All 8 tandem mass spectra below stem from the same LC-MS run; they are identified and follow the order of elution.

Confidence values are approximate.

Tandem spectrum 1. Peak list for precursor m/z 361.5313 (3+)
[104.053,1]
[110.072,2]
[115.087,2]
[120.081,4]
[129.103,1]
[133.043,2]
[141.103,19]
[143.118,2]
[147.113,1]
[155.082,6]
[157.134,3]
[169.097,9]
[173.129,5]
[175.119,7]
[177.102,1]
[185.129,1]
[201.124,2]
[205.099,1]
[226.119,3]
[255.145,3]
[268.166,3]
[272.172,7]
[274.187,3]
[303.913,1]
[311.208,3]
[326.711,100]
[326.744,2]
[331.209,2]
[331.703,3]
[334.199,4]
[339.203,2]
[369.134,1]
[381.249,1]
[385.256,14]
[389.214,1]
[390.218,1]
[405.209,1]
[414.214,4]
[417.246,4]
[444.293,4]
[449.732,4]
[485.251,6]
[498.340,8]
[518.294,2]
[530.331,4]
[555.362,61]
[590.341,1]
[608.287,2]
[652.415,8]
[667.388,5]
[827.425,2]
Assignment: LAAC[+57.0215]HILER [90%]
Calculated mass: 1081.5702 Da
Identified fragments:
m/z 110.072: Imm-H
m/z 133.043: Imm-C(cam)
m/z 157.134: a(2)
m/z 175.119: y(1)
m/z 185.129: b(2)
m/z 334.199: y(5)^2+
m/z 390.218: b(7)^2+
m/z 405.209: y(6)-H2O^2+
m/z 414.214: y(6)^2+
m/z 417.246: y(3)
m/z 449.732: y(7)^2+
m/z 485.251: y(8)^2+
m/z 530.331: y(4)
m/z 667.388: y(5)
m/z 827.425: y(6)

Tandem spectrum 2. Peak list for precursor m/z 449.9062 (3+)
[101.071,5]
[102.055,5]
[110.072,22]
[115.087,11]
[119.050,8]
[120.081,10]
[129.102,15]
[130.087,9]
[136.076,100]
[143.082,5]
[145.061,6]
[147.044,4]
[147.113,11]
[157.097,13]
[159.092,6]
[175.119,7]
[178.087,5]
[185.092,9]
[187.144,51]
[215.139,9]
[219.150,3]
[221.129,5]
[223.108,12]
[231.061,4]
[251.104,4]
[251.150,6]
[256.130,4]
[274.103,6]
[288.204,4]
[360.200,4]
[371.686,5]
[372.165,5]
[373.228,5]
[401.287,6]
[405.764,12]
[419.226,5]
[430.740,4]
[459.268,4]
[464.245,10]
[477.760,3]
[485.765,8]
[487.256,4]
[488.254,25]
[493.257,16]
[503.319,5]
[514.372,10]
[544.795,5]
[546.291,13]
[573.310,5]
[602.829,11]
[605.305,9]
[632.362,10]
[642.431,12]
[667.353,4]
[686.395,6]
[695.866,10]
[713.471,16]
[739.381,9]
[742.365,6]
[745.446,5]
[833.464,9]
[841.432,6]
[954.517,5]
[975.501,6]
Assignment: AAYAHFLNVQGR isolated at M+1 [90%]
Calculated mass: 1345.6891 Da
Identified fragments:
m/z 101.071: Imm-Q
m/z 110.072: Imm-H
m/z 115.087: a(2)
m/z 120.081: Imm-F
m/z 136.076: Imm-Y
m/z 143.082: b(2)
m/z 175.119: y(1)
m/z 360.200: y(3)
m/z 372.165: int YAH
m/z 459.268: y(4)
m/z 485.765: y(8)^2+
m/z 573.310: y(5)
m/z 686.395: y(6)
m/z 833.464: y(7)
Another precursor seems to contribute: SPAQILLR/2 at m/z 449.28, with b(2) 185.092, b(3) 256.130, y(2) 288.204, y(3) 401.287, y(4) 514.372, y(5) 642.431, y(6) 713.471

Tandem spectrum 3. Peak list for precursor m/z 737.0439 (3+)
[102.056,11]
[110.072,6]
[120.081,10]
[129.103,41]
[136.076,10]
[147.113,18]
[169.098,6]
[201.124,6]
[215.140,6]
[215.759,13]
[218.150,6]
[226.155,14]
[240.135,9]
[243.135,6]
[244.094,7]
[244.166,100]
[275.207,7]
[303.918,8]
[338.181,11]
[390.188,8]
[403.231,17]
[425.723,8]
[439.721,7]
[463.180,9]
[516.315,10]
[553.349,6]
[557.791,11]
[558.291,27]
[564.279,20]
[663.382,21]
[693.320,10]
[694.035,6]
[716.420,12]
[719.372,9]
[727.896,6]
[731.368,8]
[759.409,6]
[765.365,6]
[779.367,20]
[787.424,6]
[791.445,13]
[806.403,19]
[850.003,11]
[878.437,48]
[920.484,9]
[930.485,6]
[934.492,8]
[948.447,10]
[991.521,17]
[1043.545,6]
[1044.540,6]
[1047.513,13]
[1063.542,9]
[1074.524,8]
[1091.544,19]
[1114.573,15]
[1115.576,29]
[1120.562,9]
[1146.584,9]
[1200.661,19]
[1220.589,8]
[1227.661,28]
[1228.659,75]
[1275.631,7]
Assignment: EFREVSEAVVEKLEPEYR [90%]
Calculated mass: 2208.1063 Da
Identified fragments:
m/z 102.056: a(1)
m/z 120.081: Imm-F
m/z 136.076: Imm-Y
m/z 338.181: y(2)
m/z 564.279: y(4)
m/z 693.320: y(5)
m/z 731.368: parent-NH3^3+
m/z 806.403: y(6)
m/z 934.492: y(7)
m/z 948.447: b(8)
m/z 1047.513: b(9)
m/z 1063.542: y(8)
m/z 1146.584: b(10)
m/z 1275.631: b(11)
Another precursor seems to contribute: LGEHNIDVLEGNEQFINAAK/3 at m/z 737.71, with y(1) 147.113, y(2) 218.150, y(4) 403.231, y(5) 516.315, y(6) 663.382, b(7) 779.367, y(7) 791.445, b(8) 878.437, y(8) 920.484, b(9) 991.521, y(10) 1091.544, b(10) 1120.562, y(11) 1220.589

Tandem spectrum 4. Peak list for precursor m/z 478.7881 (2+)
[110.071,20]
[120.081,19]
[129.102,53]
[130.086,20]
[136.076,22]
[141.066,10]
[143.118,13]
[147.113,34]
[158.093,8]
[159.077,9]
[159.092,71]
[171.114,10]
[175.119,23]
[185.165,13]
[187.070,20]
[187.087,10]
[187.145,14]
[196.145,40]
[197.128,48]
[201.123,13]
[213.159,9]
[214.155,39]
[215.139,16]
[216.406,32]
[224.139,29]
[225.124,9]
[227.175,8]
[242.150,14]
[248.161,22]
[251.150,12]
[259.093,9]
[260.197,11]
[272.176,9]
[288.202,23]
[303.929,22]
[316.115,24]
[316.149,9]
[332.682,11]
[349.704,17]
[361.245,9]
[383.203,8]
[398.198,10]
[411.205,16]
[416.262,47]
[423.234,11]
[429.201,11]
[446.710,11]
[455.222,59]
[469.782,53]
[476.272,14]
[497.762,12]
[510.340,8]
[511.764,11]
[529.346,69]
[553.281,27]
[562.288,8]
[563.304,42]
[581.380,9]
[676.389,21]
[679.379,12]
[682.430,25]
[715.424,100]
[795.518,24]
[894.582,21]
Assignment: QLWLQLR [99%]
Calculated mass: 955.5603 Da
Identified fragments:
m/z 158.093: y(1)-NH3
m/z 159.092: Imm-W
m/z 175.119: y(1)
m/z 214.155: a(2)
m/z 224.139: b(2)-H2O
m/z 225.124: b(2)-NH3
m/z 242.150: b(2)
m/z 288.202: y(2)
m/z 349.704: y(5)-NH3^2+
m/z 411.205: b(3)-NH3
m/z 416.262: y(3)
m/z 469.782: parent-H2O^2+
m/z 529.346: y(4)
m/z 715.424: y(5)
Another precursor seems to contribute: IGEEIVITAHILK/3 at m/z 479.29, with y(1) 147.113, b(2) 171.114, y(2) 260.197, b(4) 429.201, y(4) 510.340, y(5) 581.380, y(8) 894.582

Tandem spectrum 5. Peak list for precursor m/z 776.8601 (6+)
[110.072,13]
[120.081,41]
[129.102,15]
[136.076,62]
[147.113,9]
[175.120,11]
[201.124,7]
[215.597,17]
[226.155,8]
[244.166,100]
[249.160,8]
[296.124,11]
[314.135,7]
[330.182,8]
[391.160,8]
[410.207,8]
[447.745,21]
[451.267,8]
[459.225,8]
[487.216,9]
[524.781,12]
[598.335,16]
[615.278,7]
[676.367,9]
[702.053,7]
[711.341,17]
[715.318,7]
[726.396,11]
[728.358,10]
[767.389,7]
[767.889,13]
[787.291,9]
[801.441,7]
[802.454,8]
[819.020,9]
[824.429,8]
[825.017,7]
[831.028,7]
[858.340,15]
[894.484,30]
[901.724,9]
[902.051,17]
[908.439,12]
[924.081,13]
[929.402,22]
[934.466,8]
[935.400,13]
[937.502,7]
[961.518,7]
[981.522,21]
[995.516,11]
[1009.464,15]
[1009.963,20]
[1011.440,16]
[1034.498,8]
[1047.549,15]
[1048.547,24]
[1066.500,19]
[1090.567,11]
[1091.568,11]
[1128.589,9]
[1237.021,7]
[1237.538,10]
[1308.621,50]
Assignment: LEHTHFFSHHGEGGHYHYDTTPDTVEYLGYFSPAQFLYR [90%]
Calculated mass: 4655.0996 Da
Identified fragments:
m/z 110.072: Imm-H
m/z 120.081: Imm-F
m/z 136.076: Imm-Y
m/z 175.120: y(1)
m/z 296.124: int TPD-H2O
m/z 314.135: int TPD
m/z 447.745: y(7)^2+
m/z 451.267: y(3)
m/z 487.216: b(12)^3+
m/z 598.335: y(4)
m/z 726.396: y(5)
m/z 831.028: b(21)^3+
m/z 894.484: y(7)
m/z 901.724: b(23)^3+
m/z 935.400: b(24)^3+
m/z 981.522: y(8)
m/z 1011.440: b(26)^3+
m/z 1066.500: y(27)^3+
m/z 1128.589: y(9)
m/z 1237.021: b(21)-H2O^2+

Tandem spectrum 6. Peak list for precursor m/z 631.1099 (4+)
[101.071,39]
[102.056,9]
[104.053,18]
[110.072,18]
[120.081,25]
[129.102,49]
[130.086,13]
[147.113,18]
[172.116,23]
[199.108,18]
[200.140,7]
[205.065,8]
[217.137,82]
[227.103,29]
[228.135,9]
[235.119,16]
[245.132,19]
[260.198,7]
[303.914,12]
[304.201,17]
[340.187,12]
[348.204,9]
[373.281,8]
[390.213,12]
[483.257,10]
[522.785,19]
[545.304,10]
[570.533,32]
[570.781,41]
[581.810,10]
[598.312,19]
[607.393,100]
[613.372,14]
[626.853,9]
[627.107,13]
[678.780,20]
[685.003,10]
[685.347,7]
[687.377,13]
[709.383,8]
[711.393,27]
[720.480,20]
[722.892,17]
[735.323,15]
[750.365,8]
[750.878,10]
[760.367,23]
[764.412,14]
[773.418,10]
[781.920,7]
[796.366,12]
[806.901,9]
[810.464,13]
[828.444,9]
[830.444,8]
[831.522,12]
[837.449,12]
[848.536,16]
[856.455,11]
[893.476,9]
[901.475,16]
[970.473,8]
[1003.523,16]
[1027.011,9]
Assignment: KGSLNINEFKELATQQLPHLLK [99%]
Calculated mass: 2520.4064 Da
Identified fragments:
m/z 101.071: Imm-Q
m/z 102.056: Imm-E
m/z 110.072: Imm-H
m/z 120.081: Imm-F
m/z 129.102: y(1)-H2O
m/z 130.086: y(1)-NH3
m/z 147.113: y(1)
m/z 260.198: y(2)
m/z 304.201: y(5)^2+
m/z 348.204: int LPH
m/z 373.281: y(3)
m/z 483.257: b(5)-NH3
m/z 607.393: y(5)
m/z 613.372: b(6)
m/z 626.853: parent-NH3^4+
m/z 627.107: parent-NH3^4+ iso1
m/z 687.377: b(12)^2+
m/z 720.480: y(6)
m/z 722.892: b(13)^2+
m/z 764.412: b(14)-H2O^2+
m/z 773.418: b(14)^2+
m/z 828.444: b(15)-H2O^2+
m/z 837.449: b(15)^2+
m/z 848.536: y(7)
m/z 856.455: b(8)
m/z 901.475: b(16)^2+
m/z 1003.523: b(9)

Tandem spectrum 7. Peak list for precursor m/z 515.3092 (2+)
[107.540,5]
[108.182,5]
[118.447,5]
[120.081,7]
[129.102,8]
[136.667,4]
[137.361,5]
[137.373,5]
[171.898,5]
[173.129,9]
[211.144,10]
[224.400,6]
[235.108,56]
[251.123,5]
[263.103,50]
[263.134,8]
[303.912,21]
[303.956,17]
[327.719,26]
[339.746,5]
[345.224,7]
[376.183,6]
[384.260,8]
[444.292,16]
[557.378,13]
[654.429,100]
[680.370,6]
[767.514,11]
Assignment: DFLPLVLGR [99%]
Calculated mass: 1028.6019 Da
Identified fragments:
m/z 120.081: Imm-F
m/z 211.144: int LP
m/z 235.108: a(2)
m/z 263.103: b(2)
m/z 327.719: y(6)^2+
m/z 345.224: y(3)
m/z 376.183: b(3)
m/z 384.260: y(7)^2+
m/z 444.292: y(4)
m/z 557.378: y(5)
m/z 654.429: y(6)
m/z 767.514: y(7)

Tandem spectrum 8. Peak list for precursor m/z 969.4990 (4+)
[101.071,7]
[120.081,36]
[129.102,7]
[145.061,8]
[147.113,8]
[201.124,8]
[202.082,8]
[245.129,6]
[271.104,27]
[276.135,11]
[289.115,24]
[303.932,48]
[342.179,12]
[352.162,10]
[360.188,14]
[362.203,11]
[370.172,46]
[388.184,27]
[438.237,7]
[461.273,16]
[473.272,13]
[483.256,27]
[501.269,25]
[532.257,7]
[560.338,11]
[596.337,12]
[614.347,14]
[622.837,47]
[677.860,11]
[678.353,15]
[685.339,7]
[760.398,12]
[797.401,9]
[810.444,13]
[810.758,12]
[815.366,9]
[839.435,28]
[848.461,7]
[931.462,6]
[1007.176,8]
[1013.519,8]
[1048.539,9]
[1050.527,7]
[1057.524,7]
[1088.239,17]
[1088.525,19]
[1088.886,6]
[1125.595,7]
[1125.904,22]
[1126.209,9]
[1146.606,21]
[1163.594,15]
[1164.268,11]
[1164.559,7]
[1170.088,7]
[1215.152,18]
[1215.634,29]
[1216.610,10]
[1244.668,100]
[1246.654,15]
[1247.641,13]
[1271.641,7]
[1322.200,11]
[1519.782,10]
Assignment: SGGSVLLNEM[+15.9949]EVTLPHVAASFSIFQPSSYHIVVNTK [90%]
Calculated mass: 3873.9611 Da
Identified fragments:
m/z 101.071: Imm-Q
m/z 120.081: Imm-F
m/z 129.102: y(1)-H2O
m/z 145.061: b(2)
m/z 147.113: y(1)
m/z 201.124: int VT
m/z 202.082: b(3)
m/z 271.104: b(4)-H2O
m/z 276.135: int FQ
m/z 289.115: b(4)
m/z 360.188: a(5)
m/z 362.203: y(3)
m/z 370.172: b(5)-H2O
m/z 388.184: b(5)
m/z 461.273: y(4)
m/z 473.272: a(6)
m/z 483.256: b(6)-H2O
m/z 501.269: b(6)
m/z 560.338: y(5)
m/z 596.337: b(7)-H2O
m/z 614.347: b(7)
m/z 622.837: y(11)^2+
m/z 677.860: y(12)-H2O^2+
m/z 678.353: y(12)-NH3^2+
m/z 760.398: y(13)^2+
m/z 839.435: b(9)-H2O
m/z 1048.539: y(19)^2+
m/z 1125.595: y(30)^3+
m/z 1170.088: b(23)-NH3^2+
m/z 1215.152: y(22)^2+
m/z 1244.668: y(11)
m/z 1322.200: y(24)^2+
m/z 1519.782: y(13)

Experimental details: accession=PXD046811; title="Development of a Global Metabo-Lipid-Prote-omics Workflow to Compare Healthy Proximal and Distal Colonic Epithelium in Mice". Organism: Mus musculus. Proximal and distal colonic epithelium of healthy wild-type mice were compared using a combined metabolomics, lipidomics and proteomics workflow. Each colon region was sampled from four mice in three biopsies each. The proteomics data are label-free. Conditions of this sample: genotype: wild type; health: healthy. The proteins underwent trypsin digestion. MS2 spectra: HCD, acquired on Q Exactive HF-X.